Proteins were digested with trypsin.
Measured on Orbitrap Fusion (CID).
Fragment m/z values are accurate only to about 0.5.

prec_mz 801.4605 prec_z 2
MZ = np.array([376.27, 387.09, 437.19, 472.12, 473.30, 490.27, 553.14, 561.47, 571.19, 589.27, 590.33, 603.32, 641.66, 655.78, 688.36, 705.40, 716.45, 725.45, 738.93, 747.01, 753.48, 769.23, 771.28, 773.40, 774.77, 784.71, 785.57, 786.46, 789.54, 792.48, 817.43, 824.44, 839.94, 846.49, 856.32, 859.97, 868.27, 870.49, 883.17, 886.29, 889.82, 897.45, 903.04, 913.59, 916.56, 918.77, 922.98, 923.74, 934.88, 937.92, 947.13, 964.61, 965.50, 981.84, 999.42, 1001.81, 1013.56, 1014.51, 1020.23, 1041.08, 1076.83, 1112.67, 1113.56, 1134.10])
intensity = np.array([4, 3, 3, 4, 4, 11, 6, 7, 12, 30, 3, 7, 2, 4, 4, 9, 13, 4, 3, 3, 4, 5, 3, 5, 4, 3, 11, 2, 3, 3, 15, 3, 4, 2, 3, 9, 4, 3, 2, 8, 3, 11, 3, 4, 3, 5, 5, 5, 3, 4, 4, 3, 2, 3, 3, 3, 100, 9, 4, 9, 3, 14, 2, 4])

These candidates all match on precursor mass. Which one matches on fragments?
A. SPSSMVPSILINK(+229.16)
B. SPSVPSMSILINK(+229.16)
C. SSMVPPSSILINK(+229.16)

Answer: A

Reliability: 0.99
Ions assigned: y_7+ (1013.56) | b_6+ (589.27) | y_8+ or b_11+ (1112.67) | y_4+ (716.45) | b_6-H2O+ (571.19) | y_2+ or b_5+ (490.27) | y_7+ iso1 (1014.51) | b_9+ (886.29) | y_3+ (603.32) | b_8+ (773.40) | y_1+ (376.27) | b_6+ iso1 (590.33) | y_6+ (916.56) | b_10+ (999.42)